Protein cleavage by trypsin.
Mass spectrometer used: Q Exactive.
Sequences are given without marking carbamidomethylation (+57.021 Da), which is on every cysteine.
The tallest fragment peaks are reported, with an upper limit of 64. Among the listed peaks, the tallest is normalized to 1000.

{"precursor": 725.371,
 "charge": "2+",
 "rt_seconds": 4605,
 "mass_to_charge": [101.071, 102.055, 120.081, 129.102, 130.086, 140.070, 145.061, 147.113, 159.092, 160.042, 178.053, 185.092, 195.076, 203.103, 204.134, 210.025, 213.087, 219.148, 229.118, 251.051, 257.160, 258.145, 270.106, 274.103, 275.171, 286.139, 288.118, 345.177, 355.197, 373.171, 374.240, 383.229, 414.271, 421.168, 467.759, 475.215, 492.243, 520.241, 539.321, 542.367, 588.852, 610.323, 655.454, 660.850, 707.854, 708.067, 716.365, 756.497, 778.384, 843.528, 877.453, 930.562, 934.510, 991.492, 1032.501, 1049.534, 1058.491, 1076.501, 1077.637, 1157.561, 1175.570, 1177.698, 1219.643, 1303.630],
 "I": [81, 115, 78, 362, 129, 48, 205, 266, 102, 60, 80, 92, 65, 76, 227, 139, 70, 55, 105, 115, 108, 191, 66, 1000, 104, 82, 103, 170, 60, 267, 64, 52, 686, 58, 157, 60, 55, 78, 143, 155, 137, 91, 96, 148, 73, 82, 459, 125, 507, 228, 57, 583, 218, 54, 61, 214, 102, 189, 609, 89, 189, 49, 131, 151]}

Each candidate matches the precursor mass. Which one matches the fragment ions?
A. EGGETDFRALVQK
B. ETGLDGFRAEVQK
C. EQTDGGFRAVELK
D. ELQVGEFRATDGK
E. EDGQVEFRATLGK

Answer: B
Matched b and y ions per candidate: 7 for A, 13 for B, 3 for C, 4 for D and 4 for E.

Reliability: very strong
Fragment ions:
imm(Q) 101.071
a1 102.055
imm(F) 120.081
y1-H2O 129.102
y1-NH3 130.086
y1 147.113
a2 203.103
b2-H2O 213.087
y2-H2O 257.160
y2-NH3 258.145
b3-H2O 270.106
y2 275.171
internal GLD 286.139
b3 288.118
y3 374.240
y8^2 467.759
y11^2 610.323
y12^2 660.850
prec-H2O^2 716.365
y8 934.510
y9 1049.534
b10-H2O 1058.491
b10 1076.501
b11-H2O 1157.561
b11 1175.570
y11 1219.643
b12 1303.630
Probable second peptide in the scan: SGEVFSSTLKPIGK (2+), giving b2 145.061, y2 204.134, b3 274.103, b4 373.171, y4 414.271, b5 520.241, y5 542.367, y6 655.454, y7 756.497, y8 843.528, y9 930.562, y10 1077.637